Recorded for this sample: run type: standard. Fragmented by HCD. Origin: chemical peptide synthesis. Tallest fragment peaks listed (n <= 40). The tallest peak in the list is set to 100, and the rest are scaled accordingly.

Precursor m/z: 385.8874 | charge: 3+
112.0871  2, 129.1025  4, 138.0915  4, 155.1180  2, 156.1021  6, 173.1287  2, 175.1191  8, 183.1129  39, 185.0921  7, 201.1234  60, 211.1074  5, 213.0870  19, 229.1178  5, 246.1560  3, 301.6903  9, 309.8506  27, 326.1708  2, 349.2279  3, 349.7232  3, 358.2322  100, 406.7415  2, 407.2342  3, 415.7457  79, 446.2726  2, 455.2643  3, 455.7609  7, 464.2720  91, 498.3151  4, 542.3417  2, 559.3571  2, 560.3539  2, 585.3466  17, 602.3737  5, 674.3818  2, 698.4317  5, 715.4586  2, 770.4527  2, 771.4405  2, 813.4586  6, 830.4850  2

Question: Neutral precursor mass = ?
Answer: It comes to 1154.640 Da, via (m/z − 1.00728) × 3.

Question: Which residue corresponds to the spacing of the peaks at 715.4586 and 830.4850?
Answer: Subtraction gives 115.0264, which matches the residue mass of aspartate (D) (115.0269).

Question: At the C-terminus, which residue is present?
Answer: Arginine (R)

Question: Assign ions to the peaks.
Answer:
- y1 +R, 175.12
- y2 +A, 246.16
- y5 +SIR, 602.37
- y5^2, 301.69
- y6 +I, 715.46
- y6^2, 358.23
- y7 +D, 830.49
- y7^2, 415.75
- y8^2 +P, 464.27
- y8^3, 309.85
- b2 +EV, 229.12
- b3 +P, 326.17
- y4-NH3, 498.32
- y5-NH3, 585.35
- y6-NH3, 698.43
- y6-H2O^2, 349.23
- y6-NH3^2, 349.72
- y7-NH3, 813.46
- y7-H2O^2, 406.74
- y7-NH3^2, 407.23
- y8-H2O^2, 455.26
- b2-H2O, 211.11
- a2, 201.12
- int PD-CO, 185.09
- int PD, 213.09
- immonium R-NH3, 112.09

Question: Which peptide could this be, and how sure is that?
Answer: EVPDISIRAR, confident